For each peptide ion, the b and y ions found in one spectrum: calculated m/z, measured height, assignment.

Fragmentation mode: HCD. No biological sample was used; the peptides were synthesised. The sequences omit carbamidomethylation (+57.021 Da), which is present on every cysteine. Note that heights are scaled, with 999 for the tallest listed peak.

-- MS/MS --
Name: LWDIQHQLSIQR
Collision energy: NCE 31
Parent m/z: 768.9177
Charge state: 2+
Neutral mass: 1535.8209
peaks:
175.12/324 "y1"; 300.17/300 "b2"; 303.18/133 "y2"; 415.20/971 "b3"; 416.26/91 "y3"; 441.25/185 "y7 2+"; 503.29/350 "y4"; 505.28/43 "y8 2+";
528.28/98 "b4"; 561.82/199 "y9 2+"; 616.38/406 "y5"; 619.34/384 "y10 2+"; 656.34/67 "b5"; 712.38/308 "y11 2+"; 744.44/603 "y6"; 793.40/91 "b6";
881.50/999 "y7"; 921.46/126 "b7"; 1009.55/645 "y8"; 1034.54/79 "b8"; 1122.64/165 "y9"; 1234.66/15 "b10"; 1237.66/485 "y10"; 1362.72/15 "b11";
1423.74/15 "y11"

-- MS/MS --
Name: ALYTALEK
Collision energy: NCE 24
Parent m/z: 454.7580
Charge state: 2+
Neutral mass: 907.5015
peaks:
147.11/67 "y1"; 185.13/459 "b2"; 276.16/24 "y2"; 348.19/33 "b3"; 362.70/215 "y6 2+"; 389.24/25 "y3"; 419.24/70 "y7 2+"; 449.24/85 "b4";
460.28/91 "y4"; 520.28/10 "b5"; 561.32/259 "y5"; 633.36/18 "b6"; 724.39/999 "y6"; 837.47/36 "y7"

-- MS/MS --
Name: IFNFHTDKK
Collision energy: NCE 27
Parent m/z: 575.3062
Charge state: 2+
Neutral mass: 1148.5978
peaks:
147.11/342 "y1"; 261.16/413 "b2"; 275.21/879 "y2"; 314.67/14 "y5 2+"; 375.20/243 "b3"; 388.21/19 "y6 2+"; 390.23/66 "y3"; 445.23/416 "y7 2+";
491.28/217 "y4"; 502.25/28 "b8 2+"; 518.76/999 "y8 2+"; 522.27/58 "b4"; 628.34/337 "y5"; 659.33/149 "b5"; 760.38/82 "b6"; 775.41/296 "y6";
875.40/657 "b7"; 889.45/874 "y7"; 1003.50/178 "b8"; 1036.52/237 "y8"

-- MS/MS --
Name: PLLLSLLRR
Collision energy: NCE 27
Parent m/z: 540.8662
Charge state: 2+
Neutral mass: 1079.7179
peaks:
175.12/999 "y1"; 211.14/573 "b2"; 324.23/455 "b3"; 331.22/40 "y2"; 379.26/78 "y6 2+"; 435.80/270 "y7 2+"; 437.31/159 "b4"; 444.30/89 "y3";
492.34/185 "y8 2+"; 524.34/71 "b5"; 557.39/103 "y4"; 644.42/346 "y5"; 757.50/215 "y6"; 906.61/756 "b8"

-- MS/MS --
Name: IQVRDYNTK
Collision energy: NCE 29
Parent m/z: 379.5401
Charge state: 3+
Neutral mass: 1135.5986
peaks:
147.11/503 "y1"; 242.15/82 "b2"; 248.16/341 "y2"; 249.16/18 "b4 2+"; 362.20/89 "y3"; 398.70/26 "y6 2+"; 448.24/515 "y7 2+"; 512.26/999 "y8 2+";
525.27/128 "y4"; 612.35/21 "b5"; 640.29/61 "y5"; 775.41/15 "b6"; 796.39/22 "y6"; 889.45/16 "b7"

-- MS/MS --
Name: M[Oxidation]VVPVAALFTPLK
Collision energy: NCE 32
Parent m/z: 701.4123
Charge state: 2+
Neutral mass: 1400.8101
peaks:
147.11/12 "y1"; 247.11/599 "b2"; 260.20/7 "y2"; 346.18/655 "b3"; 357.25/100 "y3"; 443.23/4 "b4"; 458.30/86 "y4"; 528.83/86 "y10 2+";
542.30/4 "b5"; 578.36/16 "y11 2+"; 605.37/49 "y5"; 718.45/40 "y6"; 789.49/62 "y7"; 797.46/12 "b8"; 860.52/121 "y8"; 959.59/44 "y9";
1056.65/999 "y10"; 1155.71/147 "y11"; 1254.78/6 "y12"

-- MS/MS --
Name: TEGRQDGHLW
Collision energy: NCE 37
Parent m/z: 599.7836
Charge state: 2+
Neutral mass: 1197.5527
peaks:
205.10/410 "y1"; 231.10/138 "b2"; 318.18/237 "y2"; 441.20/840 "b8 2+"; 444.22/209 "b4"; 497.74/162 "b9 2+"; 687.31/497 "b6"; 744.33/999 "b7";
881.39/875 "b8"; 968.47/85 "y8"

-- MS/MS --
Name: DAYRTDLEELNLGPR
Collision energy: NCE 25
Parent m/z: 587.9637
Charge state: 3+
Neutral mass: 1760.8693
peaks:
175.12/37 "y1"; 187.07/127 "b2"; 221.64/19 "y4 2+"; 272.17/173 "y2"; 278.66/56 "y5 2+"; 329.19/999 "y3"; 335.21/100 "y6 2+"; 350.13/17 "b3";
361.66/70 "b6 2+"; 399.73/32 "y7 2+"; 418.20/80 "b7 2+"; 442.28/421 "y4"; 464.25/26 "y8 2+"; 482.72/199 "b8 2+"; 506.24/41 "b4"; 520.79/8 "y9 2+";
547.24/336 "b9 2+"; 556.32/927 "y5"; 603.79/106 "b10 2+"; 607.28/27 "b5"; 660.81/66 "b11 2+"; 669.40/343 "y6"; 706.88/33 "y12 2+"; 717.35/116 "b12 2+";
722.31/257 "b6"; 745.86/7 "b13 2+"; 788.41/191 "y13 2+"; 798.45/296 "y7"; 835.39/317 "b7"; 927.49/73 "y8"; 964.44/267 "b8"; 1093.48/456 "b9";
1206.56/55 "b10"; 1320.61/33 "b11"

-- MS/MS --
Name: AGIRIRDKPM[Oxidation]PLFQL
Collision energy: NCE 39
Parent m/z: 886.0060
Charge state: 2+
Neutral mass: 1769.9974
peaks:
132.10/75 "y1"; 242.15/434 "b3"; 260.16/135 "y2"; 391.74/219 "b7 2+"; 398.25/362 "b4"; 407.23/87 "y3"; 455.78/204 "b8 2+"; 504.31/82 "b9 2+";
511.34/111 "b5"; 617.37/339 "y5"; 667.44/219 "b6"; 765.43/999 "y12 2+"; 782.46/844 "b7"; 910.56/95 "b8"